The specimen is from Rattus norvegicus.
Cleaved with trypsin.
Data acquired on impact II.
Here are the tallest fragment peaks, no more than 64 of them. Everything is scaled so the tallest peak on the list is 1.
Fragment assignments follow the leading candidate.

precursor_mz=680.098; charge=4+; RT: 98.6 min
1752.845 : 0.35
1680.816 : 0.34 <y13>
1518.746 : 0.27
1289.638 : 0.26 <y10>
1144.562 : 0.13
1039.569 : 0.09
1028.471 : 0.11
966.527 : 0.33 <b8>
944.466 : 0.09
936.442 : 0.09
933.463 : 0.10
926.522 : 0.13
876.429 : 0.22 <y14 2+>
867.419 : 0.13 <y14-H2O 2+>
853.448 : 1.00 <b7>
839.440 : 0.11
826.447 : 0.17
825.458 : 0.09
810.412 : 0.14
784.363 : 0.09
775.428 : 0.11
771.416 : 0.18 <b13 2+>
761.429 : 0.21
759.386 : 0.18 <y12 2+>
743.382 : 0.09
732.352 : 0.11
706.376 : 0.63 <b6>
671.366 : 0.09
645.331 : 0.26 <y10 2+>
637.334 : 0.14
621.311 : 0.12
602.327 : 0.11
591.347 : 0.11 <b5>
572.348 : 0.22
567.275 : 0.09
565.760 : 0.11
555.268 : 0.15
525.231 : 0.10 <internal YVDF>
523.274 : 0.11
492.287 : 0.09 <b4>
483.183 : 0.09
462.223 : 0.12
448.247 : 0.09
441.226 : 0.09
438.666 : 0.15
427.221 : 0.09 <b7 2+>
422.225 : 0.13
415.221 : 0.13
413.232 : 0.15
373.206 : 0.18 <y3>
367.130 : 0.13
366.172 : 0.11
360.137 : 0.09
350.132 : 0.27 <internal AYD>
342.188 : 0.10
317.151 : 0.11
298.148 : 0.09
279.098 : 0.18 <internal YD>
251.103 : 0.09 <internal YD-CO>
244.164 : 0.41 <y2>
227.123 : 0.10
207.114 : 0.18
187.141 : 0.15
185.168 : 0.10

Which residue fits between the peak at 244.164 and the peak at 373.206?
The step is 129.042; glutamate (E) has residue mass 129.043 and matches it.

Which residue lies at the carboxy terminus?
Lysine (K).

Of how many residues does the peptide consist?
22 residues in total.

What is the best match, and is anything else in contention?
KVTYVDFLAYDILDQYHIFEPK
Confidence: 99%

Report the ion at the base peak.
The ion observed at m/z 853.448 is b7. It represents the first 7 residues (KVTYVDF), charge 1+.

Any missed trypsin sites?
Uncut after K1; total 1.

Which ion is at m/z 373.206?
That's y3 at m/z 373.206, in other words the last 3 residues (EPK), charge 1+.